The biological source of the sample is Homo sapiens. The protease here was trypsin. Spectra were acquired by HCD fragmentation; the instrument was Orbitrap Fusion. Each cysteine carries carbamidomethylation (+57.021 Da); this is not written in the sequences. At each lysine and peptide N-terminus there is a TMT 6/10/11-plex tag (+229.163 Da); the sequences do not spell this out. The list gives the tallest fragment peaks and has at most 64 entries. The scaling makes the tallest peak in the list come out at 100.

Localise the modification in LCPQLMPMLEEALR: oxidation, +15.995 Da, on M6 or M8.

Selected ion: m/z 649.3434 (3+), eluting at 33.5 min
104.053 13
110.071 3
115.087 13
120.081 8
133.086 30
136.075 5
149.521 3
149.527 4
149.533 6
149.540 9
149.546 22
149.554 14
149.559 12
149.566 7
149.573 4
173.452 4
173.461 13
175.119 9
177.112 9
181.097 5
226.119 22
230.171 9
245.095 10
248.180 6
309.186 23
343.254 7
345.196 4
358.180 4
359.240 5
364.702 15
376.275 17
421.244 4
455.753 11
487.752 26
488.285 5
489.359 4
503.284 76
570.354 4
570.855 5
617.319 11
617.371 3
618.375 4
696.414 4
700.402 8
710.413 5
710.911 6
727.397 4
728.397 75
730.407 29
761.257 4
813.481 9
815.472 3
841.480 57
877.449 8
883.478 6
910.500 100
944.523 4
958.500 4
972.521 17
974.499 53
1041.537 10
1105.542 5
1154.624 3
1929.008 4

The modification is on M8: LCPQLMPM(ox)LEEALR. y8(2+) at 487.752, b6 at 972.521 and y8 at 974.499 will fit M8 but will not fit M6.

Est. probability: 99%
Fragment ions: 910.500 = y8-64, 503.284 = b2, 728.397 = b4, 841.480 = b5, 974.499 = y8, 730.407 = y6, 487.752 = y8(2+), 226.119 = internal PQ, 972.521 = b6, 104.053 = immonium M, 455.753 = y8-64(2+), 245.095 = internal PM(ox), 1041.537 = y9-64, 230.171 = cleaved tag, 813.481 = a5, 175.119 = y1, 700.402 = a4, 877.449 = y7, 343.254 = b1, 1105.542 = y9, 359.240 = y3, 488.285 = y4, 358.180 = internal PM(ox)L, 944.523 = a6, 1154.624 = y10-64